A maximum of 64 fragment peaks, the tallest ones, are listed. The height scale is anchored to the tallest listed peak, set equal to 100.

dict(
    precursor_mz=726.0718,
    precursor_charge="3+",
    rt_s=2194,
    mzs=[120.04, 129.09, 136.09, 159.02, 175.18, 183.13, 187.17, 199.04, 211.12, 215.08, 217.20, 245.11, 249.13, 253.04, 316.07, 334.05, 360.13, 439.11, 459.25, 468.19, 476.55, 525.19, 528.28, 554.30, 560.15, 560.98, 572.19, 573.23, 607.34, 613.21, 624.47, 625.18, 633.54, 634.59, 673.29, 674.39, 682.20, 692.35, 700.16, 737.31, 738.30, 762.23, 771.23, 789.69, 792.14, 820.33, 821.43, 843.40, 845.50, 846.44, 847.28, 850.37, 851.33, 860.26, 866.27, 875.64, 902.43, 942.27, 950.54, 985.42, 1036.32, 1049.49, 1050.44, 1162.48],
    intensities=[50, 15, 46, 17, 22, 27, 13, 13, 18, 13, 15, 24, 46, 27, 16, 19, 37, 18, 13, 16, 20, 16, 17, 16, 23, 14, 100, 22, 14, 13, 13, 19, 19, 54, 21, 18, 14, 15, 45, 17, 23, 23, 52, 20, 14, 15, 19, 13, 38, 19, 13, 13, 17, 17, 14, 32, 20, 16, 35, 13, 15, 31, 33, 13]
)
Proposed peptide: LYPLLDDAIITQFLAEGKR
P(correct): 99%
Alternatives: -
Formula: C101H162N24O29
Mass error: -0.2 ppm
Share of listed intensity explained: 29%
Cleavages seen: 10 of 18
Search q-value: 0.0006
Protein: Importin subunit beta (Fs(2)Ket, O18388)
Protein positions: 839-857
Protein's organism: Drosophila melanogaster
Annotation:
ion	m/z
F immonium	120.04
Y immonium	136.09
a2	249.13
y15²⁺	845.50
y3	360.13
y17²⁺	950.54
y9	1049.49
y4²⁺	245.11
y5	560.15
y6	673.29
y16²⁺	902.43
y9²⁺	525.19
y7	820.33
y10	1162.48
a4	459.25

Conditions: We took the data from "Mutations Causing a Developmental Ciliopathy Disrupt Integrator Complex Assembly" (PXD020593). Species listed for the study: Drosophila melanogaster and Homo sapiens. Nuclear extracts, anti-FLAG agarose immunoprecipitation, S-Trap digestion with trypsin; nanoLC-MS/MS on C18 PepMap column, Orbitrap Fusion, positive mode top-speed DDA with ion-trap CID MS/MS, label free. Digest: trypsin. Measurements were performed with Orbitrap Fusion as the instrument. Low-resolution MS/MS; allow 0.5 m/z on fragment masses.